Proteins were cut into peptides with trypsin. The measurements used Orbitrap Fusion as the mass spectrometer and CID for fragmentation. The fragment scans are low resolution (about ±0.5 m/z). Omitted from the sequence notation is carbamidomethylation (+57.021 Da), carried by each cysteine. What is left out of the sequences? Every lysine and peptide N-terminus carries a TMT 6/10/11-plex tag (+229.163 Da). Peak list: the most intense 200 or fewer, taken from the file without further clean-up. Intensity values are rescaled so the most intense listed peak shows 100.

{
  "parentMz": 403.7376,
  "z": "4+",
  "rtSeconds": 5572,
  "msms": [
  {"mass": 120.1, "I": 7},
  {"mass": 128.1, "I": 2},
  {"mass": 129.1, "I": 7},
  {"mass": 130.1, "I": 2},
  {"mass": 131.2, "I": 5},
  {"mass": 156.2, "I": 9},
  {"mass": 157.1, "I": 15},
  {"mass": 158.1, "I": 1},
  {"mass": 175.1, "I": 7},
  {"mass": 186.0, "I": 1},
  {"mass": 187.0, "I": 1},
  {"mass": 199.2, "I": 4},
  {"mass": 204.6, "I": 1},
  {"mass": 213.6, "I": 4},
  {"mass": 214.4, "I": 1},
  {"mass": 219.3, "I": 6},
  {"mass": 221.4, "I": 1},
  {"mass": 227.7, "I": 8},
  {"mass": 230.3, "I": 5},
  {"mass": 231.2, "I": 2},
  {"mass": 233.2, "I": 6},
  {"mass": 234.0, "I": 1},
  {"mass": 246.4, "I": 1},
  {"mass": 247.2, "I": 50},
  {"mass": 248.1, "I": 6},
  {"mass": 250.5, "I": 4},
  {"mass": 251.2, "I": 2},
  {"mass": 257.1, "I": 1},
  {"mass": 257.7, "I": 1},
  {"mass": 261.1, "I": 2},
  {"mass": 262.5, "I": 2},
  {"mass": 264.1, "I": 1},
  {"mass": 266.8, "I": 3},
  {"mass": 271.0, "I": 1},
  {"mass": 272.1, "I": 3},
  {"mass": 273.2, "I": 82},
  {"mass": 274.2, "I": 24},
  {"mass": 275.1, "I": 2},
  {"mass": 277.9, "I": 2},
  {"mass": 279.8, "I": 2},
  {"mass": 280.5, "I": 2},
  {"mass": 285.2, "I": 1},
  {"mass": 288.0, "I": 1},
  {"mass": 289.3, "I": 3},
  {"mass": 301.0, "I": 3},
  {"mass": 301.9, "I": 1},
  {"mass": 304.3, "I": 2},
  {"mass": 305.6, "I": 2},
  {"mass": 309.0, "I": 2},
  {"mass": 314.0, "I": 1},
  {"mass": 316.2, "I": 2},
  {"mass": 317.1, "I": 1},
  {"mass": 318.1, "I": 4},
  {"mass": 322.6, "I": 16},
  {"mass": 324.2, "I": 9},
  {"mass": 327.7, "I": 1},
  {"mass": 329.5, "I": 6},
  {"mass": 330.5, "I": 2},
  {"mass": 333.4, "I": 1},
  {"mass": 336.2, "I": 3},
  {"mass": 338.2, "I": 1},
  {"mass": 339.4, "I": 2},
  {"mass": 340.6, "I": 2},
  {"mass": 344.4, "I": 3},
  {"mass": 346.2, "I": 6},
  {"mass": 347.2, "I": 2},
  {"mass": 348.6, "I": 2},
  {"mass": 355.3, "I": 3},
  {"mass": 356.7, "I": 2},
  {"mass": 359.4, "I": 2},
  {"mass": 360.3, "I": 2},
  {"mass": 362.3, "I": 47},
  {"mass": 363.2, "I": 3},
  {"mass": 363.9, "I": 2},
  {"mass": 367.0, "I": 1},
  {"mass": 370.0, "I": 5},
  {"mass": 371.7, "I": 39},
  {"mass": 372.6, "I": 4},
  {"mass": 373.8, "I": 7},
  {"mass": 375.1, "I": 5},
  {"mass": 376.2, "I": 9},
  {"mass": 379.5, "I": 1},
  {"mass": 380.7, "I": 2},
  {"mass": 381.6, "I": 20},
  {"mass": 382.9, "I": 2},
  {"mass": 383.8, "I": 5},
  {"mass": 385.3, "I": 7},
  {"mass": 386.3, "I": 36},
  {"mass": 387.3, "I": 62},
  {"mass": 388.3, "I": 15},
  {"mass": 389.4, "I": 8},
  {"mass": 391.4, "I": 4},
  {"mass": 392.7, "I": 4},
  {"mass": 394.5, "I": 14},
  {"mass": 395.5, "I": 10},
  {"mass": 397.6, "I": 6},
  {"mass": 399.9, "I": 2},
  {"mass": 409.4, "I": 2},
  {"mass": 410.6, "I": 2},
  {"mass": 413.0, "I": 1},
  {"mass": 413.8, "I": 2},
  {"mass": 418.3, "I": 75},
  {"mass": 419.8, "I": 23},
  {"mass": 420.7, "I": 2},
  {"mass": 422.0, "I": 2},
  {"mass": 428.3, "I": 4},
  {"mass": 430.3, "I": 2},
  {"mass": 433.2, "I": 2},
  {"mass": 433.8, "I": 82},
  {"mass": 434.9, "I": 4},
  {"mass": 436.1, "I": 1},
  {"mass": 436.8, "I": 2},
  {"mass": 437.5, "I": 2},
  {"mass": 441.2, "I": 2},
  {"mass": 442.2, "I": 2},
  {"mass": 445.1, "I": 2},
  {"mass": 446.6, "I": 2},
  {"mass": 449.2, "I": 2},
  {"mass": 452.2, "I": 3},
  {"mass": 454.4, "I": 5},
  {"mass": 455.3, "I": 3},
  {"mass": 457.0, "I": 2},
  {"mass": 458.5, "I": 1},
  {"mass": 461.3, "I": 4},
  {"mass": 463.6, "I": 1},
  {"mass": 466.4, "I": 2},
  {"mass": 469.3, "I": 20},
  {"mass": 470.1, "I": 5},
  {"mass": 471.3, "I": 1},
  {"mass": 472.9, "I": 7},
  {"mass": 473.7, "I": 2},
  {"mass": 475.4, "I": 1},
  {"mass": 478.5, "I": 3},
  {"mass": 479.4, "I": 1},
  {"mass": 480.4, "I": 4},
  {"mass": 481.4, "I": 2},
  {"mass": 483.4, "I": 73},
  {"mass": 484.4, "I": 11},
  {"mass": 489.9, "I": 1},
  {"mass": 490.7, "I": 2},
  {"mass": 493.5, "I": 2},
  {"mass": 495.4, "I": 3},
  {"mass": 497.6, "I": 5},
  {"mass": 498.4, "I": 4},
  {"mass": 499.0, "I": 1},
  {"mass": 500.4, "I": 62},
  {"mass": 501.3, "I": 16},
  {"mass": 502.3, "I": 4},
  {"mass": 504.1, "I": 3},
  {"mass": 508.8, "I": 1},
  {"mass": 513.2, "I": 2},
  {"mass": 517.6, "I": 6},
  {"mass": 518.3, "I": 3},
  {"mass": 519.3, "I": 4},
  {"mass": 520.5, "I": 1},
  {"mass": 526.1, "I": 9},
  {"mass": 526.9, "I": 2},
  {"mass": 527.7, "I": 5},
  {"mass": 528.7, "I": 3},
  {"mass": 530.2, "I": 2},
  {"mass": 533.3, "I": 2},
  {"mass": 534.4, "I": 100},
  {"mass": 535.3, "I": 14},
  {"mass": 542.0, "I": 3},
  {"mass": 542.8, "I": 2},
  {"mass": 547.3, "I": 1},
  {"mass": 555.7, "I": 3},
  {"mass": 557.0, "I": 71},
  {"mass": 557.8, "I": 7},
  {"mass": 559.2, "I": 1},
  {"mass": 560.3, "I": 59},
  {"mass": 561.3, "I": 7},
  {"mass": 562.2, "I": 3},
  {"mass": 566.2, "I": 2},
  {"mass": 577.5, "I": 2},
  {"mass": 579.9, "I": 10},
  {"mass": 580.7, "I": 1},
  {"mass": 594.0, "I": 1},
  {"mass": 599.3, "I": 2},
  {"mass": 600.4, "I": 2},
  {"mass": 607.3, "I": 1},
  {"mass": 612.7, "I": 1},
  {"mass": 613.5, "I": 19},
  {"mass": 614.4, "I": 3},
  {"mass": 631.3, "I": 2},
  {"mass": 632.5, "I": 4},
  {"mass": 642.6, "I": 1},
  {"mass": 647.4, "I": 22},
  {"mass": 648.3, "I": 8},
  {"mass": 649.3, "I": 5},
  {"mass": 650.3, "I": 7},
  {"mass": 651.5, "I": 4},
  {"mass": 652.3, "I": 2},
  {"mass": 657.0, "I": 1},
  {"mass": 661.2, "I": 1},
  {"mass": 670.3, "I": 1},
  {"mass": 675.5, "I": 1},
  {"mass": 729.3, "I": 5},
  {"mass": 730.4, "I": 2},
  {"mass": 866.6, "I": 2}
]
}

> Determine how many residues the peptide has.
11 residues in total.

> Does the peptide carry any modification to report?
No.

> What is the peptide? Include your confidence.
SHFQHVFIIVR - 0.99

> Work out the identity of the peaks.
433.8 is b5++, 483.4 is b6++, 557.0 is b7++, 500.4 is y4, 387.3 is y3, 371.7 is b7+++, 647.4 is y5, 613.5 is b8++, 501.3 is y4 M+1, 322.6 is b6+++, 388.3 is y3 M+1, 157.1 is y1-H2O, 579.9 is y9++, 324.2 is y5++, 227.7 is b2++, 175.1 is y1, 120.1 is immonium F, 454.4 is b2